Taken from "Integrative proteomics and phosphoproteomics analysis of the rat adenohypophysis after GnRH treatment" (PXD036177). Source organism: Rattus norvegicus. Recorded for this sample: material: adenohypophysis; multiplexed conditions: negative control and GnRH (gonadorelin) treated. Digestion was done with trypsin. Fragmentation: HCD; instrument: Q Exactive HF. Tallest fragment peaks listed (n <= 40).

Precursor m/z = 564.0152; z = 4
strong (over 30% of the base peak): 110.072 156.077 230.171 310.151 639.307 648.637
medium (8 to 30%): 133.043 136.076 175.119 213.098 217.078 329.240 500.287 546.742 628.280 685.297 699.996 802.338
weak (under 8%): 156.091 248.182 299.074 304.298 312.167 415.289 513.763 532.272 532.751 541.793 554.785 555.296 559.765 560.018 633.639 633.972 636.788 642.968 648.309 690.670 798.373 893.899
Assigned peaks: 110.072 Imm-H; 133.043 Imm-C(cam); 136.076 Imm-Y; 156.077 y1; 213.098 y2; 230.171 whole tag; 310.151 y3; 415.289 internal GK(+229.16); 546.742 b6++; 628.280 b7++; 648.637 b11+++; 685.297 b8++; 699.996 b13+++
Putative IDs:
1. (+229.16)-EREQC(+57.02)C(+57.02)YNC(+57.02)GK(+229.16)PGH (80%)
Neutral mass: 2252.032 Da